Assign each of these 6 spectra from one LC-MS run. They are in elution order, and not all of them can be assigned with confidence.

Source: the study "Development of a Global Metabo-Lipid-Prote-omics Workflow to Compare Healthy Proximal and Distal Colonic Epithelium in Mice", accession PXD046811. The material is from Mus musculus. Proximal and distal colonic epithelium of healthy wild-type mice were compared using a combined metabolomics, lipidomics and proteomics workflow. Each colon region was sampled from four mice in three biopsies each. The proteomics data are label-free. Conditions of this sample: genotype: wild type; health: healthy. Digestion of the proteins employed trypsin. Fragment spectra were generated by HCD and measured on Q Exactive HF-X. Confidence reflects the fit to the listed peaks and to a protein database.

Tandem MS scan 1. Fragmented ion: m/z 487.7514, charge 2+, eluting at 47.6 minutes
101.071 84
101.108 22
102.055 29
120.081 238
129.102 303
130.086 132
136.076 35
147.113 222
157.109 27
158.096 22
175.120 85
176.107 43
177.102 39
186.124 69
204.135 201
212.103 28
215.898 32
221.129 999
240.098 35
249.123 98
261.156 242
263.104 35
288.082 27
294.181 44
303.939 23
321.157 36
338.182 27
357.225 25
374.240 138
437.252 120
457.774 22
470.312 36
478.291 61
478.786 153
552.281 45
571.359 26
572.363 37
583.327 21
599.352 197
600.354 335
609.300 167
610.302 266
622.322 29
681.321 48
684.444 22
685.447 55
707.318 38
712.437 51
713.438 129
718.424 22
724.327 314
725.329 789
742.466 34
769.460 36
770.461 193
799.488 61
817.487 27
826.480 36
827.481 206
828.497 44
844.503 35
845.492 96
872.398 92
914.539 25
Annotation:
129.102 y1-18
120.081 F immonium
147.113 y1
130.086 y1-17
101.071 a1
681.321 b6
552.281 b5
294.181 y2
240.098 b2
622.322 y5
102.055 E immonium
212.103 a2
101.108 K immonium
Rank 1: QE(-18.01)IAQEFK
Est. probability: 35%
Next best: none
Neutral mass: 973.488 Da

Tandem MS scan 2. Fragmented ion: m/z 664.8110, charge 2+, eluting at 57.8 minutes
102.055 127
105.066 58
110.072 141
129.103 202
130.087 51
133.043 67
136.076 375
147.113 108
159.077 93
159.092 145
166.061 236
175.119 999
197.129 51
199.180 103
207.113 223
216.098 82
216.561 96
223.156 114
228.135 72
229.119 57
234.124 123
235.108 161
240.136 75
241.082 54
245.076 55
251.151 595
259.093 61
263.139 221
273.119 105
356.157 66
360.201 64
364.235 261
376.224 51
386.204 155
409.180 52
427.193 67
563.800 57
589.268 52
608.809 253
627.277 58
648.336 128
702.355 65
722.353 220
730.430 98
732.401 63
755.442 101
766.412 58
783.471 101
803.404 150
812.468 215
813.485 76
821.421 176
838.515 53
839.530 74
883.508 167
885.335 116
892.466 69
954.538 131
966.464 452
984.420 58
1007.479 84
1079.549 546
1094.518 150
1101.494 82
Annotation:
175.119 y1
136.076 Y immonium
207.113 a2
722.353 y6
821.421 y7
235.108 b2
803.404 y7-18
1094.518 y10
102.055 E immonium
1007.479 y9
892.466 y8
589.268 b6-18
Rank 1: YASN(+0.98)AVSESMIR
Est. probability: 99%
Next best: none
Chemical formula: C55H89N15O21S | Matched intensity: 30% | Bonds covered: 6 of 11 | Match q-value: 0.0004 | Neutral mass: 1327.607 Da

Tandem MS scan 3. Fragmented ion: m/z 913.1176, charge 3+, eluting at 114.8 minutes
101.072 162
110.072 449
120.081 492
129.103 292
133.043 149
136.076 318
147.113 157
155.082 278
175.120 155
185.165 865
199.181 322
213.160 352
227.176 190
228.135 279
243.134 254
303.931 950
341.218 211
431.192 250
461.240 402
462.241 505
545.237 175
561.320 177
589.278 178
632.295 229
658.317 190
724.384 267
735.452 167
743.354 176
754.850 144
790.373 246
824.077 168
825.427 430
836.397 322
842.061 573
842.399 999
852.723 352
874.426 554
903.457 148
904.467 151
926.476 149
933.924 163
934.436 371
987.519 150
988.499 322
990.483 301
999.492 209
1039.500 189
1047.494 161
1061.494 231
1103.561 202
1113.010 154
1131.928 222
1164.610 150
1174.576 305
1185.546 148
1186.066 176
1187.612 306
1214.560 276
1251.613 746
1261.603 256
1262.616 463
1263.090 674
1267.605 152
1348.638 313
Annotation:
842.399 y21^3+ isotope
185.165 a2
842.061 y21^3+
120.081 F immonium
1262.616 y10 isotope
110.072 H immonium
825.427 y7
213.160 b2
988.499 y8
136.076 Y immonium
1348.638 y11
1174.576 y9
990.483 y16^2+
724.384 y6
1261.603 y10
431.192 internal-PGFE
658.317 internal-PGFENI
561.320 y5
743.354 y12^2+
545.237 internal-PGFEN
1047.494 y17^2+
175.120 y1
1185.546 y19^2+
Rank 1: VLPGFENIYFAHSSWYTYAAMLR at M+1
Est. probability: 90%
Next best: VLPGFEN(+0.98)IYFAHSSWYTYAAMLR (prob. 5%)
The 1 Da shift has two readings: isotope or deamidation.
Chemical formula: C131H182N30O33S | Matched intensity: 42% | Bonds covered: 13 of 22 | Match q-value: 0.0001 | Source protein: Phospholipase B-like 1 (Plbd1, Q8VCI0) | Position in protein: 235-257 | Neutral mass: 2736.331 Da (M+1 peak)

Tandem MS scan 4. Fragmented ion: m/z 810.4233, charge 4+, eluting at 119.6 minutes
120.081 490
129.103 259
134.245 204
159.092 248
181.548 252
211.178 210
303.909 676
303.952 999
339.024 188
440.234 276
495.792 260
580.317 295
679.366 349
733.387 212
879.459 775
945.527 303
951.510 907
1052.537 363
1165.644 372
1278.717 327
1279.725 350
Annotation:
951.510 y8
879.459 b8
1165.644 y10
1052.537 y9
1279.725 y11 isotope
679.366 b6
1278.717 y11
580.317 b5
440.234 b8^2+
129.103 y1-18
Rank 1: HEILSVAEVTTC(+57.02)EYEVVILTPLLC(+57.02)SHPK at M+1
Est. probability: 90%
Next best: none
Chemical formula: C144H233N35O45S2 | Matched intensity: 51% | Bonds covered: 7 of 27 | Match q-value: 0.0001 | Source protein: Endoplasmic reticulum lectin 1 (Erlec1, Q8VEH8) | Position in protein: 221-248 | Neutral mass: 3237.664 Da (M+1 peak)

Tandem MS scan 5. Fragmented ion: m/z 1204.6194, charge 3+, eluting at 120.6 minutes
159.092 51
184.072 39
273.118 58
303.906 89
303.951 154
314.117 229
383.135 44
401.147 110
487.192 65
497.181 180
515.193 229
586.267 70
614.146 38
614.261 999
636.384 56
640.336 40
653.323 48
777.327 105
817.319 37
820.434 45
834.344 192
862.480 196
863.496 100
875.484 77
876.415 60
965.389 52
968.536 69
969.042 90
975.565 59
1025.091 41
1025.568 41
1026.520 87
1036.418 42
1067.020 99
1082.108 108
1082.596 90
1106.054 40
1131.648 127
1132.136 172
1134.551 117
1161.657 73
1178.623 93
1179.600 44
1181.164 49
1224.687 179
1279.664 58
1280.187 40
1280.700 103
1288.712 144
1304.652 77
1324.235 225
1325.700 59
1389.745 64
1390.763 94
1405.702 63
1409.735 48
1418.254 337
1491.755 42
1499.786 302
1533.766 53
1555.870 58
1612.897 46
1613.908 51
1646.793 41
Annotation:
614.261 b6
1418.254 y28^2+
1499.786 y29^2+
314.117 b3
515.193 b5
1324.235 y26^2+
862.480 y8
834.344 b8
497.181 b5-18
1224.687 y24^2+
1288.712 y25^2+
1131.648 y22^2+
401.147 b4
1082.108 y21^2+
777.327 b7
969.042 y19^2+ isotope
875.484 y17^2+
1161.657 y11
586.267 a6
968.536 y19^2+
1389.745 y27^2+
975.565 y9
273.118 internal-ASN
1555.870 y15
636.384 y6
965.389 b9
1613.908 y16 isotope
1181.164 y23^2+
1409.735 y28-17^2+
1612.897 y16
383.135 b4-18
1036.418 b10
1025.091 y20^2+
1280.187 y25-17^2+
817.319 b8-17
Rank 1: C(+39.99)VASNVYGMAQSVVNLSVHGPPTVSVLPEGPVHVK
Est. probability: 70%
Next best: none
Neutral mass: 3610.836 Da

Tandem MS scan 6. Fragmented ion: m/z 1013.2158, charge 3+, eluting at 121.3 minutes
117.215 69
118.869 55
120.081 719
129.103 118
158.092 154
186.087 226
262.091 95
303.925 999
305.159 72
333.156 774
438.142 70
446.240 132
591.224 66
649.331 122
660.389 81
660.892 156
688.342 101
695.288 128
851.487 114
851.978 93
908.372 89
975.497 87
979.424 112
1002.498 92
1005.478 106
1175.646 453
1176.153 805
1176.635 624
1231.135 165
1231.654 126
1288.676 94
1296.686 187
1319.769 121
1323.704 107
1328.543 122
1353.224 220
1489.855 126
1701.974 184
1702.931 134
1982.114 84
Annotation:
1176.153 y21^2+ isotope
333.156 b3
120.081 F immonium
1175.646 y21^2+
186.087 b2
1353.224 y24^2+
1296.686 y23^2+
1701.974 y15
158.092 a2
446.240 b4
649.331 internal-PTAELH
1319.769 y11
851.487 y15^2+
688.342 b6
660.389 y11^2+
305.159 a3
Rank 1: NAFINQPTAELHPN(+0.98)GLPPSYTIILLFR
Est. probability: 85%
Next best: none
Chemical formula: C142H217N35O39 | Matched intensity: 53% | Bonds covered: 6 of 26 | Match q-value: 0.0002 | Source protein: Collagen alpha-1(XII) chain (Col12a1, Q60847) | Position in protein: 2560-2586 | Neutral mass: 3036.626 Da